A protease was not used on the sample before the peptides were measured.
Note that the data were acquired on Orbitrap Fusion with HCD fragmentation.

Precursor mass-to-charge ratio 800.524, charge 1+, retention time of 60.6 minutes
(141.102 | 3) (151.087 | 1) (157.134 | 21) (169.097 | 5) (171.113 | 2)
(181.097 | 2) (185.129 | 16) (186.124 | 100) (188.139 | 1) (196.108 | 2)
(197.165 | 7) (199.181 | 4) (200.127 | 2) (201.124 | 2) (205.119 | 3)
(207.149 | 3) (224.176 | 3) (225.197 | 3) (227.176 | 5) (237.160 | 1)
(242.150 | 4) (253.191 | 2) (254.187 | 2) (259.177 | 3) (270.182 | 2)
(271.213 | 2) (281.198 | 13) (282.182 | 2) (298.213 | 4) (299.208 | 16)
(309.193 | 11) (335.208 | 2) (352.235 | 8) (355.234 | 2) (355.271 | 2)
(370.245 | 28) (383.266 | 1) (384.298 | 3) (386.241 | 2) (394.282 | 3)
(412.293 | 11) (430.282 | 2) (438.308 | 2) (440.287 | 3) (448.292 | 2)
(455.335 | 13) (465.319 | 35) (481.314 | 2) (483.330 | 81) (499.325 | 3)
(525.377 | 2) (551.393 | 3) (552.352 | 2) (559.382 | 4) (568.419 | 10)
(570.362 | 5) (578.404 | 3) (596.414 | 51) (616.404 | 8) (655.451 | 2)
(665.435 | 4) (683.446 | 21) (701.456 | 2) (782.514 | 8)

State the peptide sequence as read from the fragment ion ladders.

The uncharged mass of the precursor at m/z 800.524 (1+) is 799.517 Da.

y ions read from the C-terminal end; the starting point is water plus a proton (19.018):
y2 205.119: +186.101 = tentatively S + V, order unknown
y? 559.382: +354.263 = a gap of unknown composition
y? 616.404: +57.022 = G
Gap between the last y ion and the whole peptide (MH+): 184.12 = tentatively A + L/I, order unknown

b ions: N-terminus first, starting mass one proton (1.007):
b2 185.129: +184.122 = tentatively A + L/I, order unknown
b3 242.150: +57.021 = G
b4 370.245: +128.095 = K
b5 483.330: +113.085 = L/I
b6 596.414: +113.084 = L/I
b7 683.446: +87.032 = S
From: last b ion; to: whole peptide (MH+ - H2O); difference: 99.07 = V

What the steps support is {184.122}GKLLSV; they leave the rest open. I and L are not distinguished.

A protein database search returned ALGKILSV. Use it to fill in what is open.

Gap 184.122 -> AL (184.121)
The peptide's calculated mass is 799.517 Da.

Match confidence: probable
Could also be: GKLALLSV	unlikely
Peak identities for the leading candidate:
157.134	a2
171.113	internal LG
185.129	b2
186.124	internal GK
199.181	internal IL-CO
201.124	internal LS
205.119	y2
227.176	internal IL
242.150	b3
299.208	internal LGK
352.235	b4-H2O
355.271	internal KIL
370.245	b4
412.293	internal LGKI
455.335	a5
465.319	b5-H2O
483.330	b5
559.382	y5
568.419	a6
578.404	b6-H2O
596.414	b6
616.404	y6
655.451	a7
665.435	b7-H2O
683.446	b7
782.514	precursor-H2O